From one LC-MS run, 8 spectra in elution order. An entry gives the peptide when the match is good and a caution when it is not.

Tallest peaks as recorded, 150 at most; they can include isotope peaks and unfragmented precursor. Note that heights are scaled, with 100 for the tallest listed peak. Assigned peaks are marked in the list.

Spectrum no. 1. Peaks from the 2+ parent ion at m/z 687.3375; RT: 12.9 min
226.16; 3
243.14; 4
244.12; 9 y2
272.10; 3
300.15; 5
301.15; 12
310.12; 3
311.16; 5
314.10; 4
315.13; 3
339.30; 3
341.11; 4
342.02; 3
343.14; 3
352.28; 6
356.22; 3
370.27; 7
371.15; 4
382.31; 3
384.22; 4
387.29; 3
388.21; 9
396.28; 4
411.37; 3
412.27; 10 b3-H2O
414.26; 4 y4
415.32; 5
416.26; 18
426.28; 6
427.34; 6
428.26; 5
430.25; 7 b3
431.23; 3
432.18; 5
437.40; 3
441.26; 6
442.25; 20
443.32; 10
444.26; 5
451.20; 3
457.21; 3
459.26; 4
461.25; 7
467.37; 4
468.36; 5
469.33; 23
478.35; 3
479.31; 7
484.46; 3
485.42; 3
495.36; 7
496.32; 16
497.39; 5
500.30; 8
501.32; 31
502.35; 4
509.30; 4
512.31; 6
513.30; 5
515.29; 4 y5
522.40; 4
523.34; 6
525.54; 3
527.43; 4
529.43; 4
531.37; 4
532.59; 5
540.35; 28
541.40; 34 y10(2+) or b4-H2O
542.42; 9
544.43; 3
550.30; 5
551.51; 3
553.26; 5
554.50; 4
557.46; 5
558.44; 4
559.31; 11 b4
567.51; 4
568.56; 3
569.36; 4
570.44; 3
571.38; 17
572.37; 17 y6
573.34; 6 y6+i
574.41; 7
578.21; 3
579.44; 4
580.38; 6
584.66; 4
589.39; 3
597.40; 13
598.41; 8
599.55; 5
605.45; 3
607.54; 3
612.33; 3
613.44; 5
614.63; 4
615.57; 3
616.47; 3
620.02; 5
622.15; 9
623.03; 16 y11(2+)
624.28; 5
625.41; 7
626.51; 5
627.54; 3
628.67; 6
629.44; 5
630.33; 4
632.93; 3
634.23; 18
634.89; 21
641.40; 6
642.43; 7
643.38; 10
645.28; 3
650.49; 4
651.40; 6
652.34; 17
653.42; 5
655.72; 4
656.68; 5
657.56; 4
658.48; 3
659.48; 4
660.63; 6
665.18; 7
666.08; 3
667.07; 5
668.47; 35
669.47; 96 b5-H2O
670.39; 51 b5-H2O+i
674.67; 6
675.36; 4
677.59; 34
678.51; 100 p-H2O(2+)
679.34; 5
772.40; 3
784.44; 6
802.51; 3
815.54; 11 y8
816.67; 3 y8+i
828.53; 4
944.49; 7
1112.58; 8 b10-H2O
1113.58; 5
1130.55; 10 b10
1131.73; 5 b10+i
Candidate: EYHEKN[Deamidated]GTGLPK
Probability: 0.95

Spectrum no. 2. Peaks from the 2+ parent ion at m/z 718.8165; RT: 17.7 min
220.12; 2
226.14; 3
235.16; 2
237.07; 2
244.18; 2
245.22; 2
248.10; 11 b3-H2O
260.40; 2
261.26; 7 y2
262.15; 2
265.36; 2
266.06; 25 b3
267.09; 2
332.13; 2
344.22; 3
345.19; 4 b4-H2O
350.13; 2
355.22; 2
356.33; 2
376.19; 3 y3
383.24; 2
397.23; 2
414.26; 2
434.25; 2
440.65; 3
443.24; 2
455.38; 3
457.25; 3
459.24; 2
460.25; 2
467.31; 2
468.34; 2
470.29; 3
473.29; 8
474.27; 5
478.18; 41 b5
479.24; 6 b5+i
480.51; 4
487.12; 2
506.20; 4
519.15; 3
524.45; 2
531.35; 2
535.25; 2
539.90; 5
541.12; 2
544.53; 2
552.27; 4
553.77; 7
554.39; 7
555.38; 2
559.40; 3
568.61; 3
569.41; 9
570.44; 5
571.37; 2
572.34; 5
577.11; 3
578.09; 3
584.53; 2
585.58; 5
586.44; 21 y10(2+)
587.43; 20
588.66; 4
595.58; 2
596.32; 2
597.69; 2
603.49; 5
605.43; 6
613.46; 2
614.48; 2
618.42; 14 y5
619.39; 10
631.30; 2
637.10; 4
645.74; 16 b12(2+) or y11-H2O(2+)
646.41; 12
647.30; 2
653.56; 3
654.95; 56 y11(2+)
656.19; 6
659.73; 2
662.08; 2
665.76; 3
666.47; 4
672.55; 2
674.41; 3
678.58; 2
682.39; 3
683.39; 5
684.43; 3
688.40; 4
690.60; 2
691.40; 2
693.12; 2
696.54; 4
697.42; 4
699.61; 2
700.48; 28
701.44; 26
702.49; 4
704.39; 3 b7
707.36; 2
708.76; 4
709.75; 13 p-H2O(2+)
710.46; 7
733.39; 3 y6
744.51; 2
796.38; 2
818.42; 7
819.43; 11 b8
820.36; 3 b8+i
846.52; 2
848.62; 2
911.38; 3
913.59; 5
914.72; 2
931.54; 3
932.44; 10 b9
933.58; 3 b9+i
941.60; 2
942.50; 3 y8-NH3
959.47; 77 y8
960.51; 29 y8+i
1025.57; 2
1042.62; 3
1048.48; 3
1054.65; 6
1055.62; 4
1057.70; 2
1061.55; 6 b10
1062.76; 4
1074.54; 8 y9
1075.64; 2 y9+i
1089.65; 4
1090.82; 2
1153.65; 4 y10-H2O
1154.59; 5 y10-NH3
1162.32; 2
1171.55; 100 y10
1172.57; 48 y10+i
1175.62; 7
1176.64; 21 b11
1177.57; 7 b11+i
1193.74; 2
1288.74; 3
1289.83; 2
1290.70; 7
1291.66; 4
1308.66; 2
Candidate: AGHPDPQ[Deamidated]DIEDNK
Probability: 0.95

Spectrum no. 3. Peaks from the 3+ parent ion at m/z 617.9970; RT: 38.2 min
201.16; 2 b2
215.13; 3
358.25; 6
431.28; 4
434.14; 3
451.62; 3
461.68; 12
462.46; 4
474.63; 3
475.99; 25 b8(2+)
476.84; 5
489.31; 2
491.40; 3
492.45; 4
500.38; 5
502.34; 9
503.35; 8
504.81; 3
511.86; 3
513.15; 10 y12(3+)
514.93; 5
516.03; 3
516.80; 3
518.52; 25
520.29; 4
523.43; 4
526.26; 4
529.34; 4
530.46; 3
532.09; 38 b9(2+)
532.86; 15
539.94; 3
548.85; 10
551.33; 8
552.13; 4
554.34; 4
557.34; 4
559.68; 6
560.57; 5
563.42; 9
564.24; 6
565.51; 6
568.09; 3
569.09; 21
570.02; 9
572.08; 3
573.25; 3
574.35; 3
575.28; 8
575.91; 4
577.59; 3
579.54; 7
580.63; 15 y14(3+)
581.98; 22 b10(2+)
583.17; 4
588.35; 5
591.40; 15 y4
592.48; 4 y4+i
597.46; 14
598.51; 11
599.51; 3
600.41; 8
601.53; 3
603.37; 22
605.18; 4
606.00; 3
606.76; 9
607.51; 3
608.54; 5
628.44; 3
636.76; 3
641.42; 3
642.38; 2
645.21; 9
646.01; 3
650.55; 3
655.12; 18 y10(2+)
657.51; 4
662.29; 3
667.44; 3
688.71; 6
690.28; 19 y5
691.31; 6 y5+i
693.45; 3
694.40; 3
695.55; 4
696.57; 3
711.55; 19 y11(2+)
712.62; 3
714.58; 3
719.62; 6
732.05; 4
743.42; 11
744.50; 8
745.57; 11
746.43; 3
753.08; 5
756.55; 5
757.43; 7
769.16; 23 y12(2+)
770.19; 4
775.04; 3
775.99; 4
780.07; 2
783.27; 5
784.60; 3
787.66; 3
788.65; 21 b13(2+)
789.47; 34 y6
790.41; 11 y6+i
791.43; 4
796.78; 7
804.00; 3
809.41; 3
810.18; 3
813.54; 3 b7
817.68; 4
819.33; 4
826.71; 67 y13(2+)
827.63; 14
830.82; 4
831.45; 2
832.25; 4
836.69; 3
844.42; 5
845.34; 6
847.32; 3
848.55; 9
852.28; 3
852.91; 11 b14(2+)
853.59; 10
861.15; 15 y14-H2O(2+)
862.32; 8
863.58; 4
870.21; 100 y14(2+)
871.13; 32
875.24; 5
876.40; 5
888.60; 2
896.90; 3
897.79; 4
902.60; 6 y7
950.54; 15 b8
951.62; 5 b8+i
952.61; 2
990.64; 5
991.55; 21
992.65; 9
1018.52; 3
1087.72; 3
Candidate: ISDDIIRHIVVKE[Carbamidomethyl]EE
Probability: 0.50
Runners-up: ISDDIIRHIVVKEE[Carbamidomethyl]E 0.15; ISDDIIRHIVVK[Carbamidomethyl]EEE 0.10; something else 0.25
Localization is not certain.

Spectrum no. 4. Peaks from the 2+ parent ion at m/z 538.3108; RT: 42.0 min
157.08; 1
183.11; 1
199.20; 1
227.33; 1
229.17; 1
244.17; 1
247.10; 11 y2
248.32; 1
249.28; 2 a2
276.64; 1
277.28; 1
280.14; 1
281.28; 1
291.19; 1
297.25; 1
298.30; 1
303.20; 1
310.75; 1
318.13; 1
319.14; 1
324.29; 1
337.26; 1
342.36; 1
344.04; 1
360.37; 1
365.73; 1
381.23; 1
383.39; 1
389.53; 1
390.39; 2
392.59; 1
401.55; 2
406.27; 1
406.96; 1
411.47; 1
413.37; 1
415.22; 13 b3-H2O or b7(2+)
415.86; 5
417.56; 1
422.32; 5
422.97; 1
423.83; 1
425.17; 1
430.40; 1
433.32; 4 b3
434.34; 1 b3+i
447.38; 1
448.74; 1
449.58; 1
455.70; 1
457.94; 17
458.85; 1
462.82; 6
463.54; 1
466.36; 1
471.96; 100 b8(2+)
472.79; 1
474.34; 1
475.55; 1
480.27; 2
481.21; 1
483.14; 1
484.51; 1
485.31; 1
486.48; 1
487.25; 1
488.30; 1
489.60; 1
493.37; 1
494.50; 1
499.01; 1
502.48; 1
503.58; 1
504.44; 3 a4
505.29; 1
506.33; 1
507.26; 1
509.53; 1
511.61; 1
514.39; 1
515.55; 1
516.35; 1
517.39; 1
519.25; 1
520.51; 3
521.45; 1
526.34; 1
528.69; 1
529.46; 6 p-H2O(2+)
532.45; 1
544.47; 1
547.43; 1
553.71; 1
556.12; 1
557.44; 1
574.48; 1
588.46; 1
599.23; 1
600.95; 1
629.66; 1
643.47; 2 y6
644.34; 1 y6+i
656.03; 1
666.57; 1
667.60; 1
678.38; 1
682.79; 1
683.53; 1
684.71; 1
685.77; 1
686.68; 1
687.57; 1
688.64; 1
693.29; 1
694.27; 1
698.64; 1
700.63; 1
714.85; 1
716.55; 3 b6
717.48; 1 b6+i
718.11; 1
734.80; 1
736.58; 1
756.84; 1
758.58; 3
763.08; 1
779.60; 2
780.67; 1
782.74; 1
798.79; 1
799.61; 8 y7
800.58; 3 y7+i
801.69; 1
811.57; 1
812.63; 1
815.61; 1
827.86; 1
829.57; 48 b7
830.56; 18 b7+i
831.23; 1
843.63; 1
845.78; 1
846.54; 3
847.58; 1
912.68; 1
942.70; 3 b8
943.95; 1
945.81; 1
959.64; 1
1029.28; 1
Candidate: YIRVPSILD
Probability: 0.99

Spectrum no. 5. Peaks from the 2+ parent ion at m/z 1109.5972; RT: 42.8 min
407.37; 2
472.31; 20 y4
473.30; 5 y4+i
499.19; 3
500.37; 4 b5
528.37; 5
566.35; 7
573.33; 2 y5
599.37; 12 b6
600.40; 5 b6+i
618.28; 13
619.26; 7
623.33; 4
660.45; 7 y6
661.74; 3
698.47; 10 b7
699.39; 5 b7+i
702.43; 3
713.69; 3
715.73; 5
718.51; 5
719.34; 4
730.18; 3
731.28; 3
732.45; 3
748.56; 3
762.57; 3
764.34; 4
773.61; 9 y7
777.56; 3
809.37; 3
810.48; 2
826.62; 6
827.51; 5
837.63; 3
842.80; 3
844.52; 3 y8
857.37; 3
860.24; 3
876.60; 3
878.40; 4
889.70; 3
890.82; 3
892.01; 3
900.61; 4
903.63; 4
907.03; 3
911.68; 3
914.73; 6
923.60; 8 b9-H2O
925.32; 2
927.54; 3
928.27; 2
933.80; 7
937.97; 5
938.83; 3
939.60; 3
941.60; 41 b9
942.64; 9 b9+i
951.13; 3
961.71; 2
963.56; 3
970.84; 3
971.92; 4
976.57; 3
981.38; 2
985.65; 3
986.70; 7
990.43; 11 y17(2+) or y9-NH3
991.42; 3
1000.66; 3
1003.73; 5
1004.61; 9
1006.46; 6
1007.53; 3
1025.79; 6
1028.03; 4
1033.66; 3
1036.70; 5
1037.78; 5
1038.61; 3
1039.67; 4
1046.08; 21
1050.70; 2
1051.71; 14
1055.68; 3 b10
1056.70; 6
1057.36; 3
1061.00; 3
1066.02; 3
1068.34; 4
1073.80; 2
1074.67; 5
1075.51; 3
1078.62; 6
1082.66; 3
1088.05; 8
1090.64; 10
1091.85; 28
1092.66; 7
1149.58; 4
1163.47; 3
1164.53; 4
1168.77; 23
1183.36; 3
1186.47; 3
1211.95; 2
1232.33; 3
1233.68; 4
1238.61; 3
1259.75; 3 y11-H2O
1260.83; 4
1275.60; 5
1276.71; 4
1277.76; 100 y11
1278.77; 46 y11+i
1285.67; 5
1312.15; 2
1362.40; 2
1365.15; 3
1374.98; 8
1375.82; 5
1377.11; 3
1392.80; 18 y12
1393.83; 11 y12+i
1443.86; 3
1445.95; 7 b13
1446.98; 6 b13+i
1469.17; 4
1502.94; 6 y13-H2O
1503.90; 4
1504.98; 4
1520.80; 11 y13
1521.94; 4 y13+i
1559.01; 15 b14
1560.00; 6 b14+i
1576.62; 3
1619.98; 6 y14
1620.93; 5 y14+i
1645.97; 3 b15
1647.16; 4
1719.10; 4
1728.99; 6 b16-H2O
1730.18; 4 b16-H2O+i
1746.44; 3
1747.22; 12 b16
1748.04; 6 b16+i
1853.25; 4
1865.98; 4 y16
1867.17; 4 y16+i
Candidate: APAIFVVQN[Deamidated]NRYAISTPVEK
Probability: 0.98

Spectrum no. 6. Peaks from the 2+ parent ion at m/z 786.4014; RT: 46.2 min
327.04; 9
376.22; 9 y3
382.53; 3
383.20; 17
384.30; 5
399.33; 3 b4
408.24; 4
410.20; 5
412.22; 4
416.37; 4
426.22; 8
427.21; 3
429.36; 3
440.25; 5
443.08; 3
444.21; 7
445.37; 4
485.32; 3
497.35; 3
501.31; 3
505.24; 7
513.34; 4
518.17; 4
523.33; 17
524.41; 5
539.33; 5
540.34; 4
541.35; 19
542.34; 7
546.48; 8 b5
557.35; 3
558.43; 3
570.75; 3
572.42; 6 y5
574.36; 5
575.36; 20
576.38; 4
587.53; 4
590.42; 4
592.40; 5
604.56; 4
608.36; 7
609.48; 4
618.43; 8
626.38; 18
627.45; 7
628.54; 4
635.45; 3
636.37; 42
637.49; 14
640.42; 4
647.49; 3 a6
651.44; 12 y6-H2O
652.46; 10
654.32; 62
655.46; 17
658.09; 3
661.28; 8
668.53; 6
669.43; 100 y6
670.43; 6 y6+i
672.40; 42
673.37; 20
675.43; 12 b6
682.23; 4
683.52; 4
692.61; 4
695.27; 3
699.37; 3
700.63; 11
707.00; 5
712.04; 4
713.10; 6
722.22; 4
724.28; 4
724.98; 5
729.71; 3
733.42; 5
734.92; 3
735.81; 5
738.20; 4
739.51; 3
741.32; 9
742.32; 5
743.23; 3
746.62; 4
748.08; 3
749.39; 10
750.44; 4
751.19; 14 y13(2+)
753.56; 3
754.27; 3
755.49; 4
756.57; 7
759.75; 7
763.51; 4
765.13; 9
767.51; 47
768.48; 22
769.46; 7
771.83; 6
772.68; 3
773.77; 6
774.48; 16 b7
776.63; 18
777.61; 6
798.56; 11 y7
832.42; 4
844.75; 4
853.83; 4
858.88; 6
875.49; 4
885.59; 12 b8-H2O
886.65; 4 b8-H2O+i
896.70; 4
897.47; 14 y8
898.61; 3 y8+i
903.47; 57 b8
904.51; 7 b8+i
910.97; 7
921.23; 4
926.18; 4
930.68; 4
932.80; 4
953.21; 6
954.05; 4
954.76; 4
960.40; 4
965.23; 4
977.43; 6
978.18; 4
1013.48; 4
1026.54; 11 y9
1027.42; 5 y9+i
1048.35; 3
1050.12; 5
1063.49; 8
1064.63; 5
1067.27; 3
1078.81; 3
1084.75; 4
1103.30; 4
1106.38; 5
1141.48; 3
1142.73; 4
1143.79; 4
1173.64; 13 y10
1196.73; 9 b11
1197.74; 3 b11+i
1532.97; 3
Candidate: ALDVFEVEPPVDNK
Probability: 0.99

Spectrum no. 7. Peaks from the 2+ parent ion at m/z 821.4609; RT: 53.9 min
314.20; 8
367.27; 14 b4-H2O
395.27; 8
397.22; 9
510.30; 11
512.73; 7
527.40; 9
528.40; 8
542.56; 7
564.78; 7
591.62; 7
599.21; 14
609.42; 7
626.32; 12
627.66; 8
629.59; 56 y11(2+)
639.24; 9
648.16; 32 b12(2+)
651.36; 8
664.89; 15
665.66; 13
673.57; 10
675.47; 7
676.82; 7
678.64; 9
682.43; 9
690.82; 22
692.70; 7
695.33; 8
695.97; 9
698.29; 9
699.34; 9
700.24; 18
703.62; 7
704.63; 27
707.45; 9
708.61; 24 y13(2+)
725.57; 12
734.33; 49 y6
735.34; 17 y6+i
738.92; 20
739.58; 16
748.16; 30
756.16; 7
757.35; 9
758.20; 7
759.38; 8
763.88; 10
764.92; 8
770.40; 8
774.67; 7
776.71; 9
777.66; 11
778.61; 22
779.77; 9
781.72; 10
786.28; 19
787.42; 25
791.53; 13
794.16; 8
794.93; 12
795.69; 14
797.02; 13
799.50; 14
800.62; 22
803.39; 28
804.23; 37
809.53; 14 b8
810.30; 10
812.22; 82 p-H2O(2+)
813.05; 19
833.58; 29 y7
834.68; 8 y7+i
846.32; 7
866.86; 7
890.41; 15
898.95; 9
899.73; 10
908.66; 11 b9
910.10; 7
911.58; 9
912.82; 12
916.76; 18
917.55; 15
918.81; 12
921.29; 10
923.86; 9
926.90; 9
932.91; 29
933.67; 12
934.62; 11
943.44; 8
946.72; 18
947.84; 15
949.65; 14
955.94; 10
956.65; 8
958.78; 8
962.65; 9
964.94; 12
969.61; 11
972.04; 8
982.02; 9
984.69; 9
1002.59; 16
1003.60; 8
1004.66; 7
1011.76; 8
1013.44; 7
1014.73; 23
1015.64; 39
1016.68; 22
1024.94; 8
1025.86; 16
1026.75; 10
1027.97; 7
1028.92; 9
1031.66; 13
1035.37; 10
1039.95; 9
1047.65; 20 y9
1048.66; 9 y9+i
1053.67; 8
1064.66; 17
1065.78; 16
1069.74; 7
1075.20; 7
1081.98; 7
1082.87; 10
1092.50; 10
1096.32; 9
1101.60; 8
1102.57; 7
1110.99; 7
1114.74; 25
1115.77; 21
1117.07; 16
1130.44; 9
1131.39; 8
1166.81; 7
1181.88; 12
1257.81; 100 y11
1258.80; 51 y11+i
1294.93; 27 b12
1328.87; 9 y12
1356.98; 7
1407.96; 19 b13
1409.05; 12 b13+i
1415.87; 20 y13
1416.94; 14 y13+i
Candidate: LLSAPLDVVRTELSE
Probability: 0.99

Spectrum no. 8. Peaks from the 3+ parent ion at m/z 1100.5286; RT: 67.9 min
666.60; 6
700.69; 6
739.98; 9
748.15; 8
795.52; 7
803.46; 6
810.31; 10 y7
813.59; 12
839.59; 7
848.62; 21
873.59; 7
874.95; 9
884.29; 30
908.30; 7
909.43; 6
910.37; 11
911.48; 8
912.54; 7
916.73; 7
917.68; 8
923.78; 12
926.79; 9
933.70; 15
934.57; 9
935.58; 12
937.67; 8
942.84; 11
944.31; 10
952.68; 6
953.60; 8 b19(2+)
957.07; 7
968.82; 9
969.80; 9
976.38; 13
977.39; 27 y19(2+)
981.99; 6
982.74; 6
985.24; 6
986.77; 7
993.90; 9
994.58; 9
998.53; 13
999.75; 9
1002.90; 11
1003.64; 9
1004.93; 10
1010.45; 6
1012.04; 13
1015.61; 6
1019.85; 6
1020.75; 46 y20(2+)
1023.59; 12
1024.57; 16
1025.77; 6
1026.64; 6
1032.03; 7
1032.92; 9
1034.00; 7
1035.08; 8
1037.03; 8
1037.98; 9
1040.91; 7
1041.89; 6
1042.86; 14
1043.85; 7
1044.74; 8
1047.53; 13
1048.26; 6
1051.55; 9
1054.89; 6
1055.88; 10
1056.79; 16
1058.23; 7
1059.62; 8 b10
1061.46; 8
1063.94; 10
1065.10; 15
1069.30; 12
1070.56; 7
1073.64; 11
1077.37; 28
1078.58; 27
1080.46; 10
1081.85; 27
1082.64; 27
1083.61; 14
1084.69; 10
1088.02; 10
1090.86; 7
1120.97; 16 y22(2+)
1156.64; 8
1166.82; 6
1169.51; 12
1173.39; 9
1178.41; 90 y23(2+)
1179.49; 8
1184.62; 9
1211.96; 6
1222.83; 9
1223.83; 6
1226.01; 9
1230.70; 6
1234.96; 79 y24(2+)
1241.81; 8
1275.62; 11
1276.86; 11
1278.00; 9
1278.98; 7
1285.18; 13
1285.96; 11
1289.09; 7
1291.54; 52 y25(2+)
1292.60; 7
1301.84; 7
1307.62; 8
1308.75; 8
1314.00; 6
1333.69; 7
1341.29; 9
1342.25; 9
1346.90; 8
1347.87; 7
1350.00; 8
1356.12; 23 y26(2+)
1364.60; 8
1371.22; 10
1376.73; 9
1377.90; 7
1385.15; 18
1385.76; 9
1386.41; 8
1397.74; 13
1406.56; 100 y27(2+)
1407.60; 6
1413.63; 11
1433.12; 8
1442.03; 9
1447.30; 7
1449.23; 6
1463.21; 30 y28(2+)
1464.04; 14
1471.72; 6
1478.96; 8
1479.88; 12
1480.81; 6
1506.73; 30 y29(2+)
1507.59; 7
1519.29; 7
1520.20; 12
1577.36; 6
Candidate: SAESITELLDSISSVASNTGN[Deamidated]IADLSSSMRDK
Probability: 0.60
Runners-up: SAESITELLDSISSVASN[Deamidated]TGNIADLSSSMRDK 0.30
Localization is not certain.

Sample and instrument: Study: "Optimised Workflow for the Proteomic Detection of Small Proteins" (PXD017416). Species sampled: Bacillus subtilis subsp. subtilis str. 168. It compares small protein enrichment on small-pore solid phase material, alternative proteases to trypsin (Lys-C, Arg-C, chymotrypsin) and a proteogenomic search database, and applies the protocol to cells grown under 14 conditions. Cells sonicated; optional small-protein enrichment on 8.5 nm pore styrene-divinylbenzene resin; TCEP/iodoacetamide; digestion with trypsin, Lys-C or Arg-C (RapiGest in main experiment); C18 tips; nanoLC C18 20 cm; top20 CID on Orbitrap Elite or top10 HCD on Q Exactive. The sample: strain: 168 trp+; material: cells (intracellular proteins); extract: Lys-C digest; method: LTQ Orbitrap Elite, CID. Proteolytic enzyme: trypsin. The technique used to fragment the peptides was CID. MS2 resolution: low (0.5 m/z tolerance).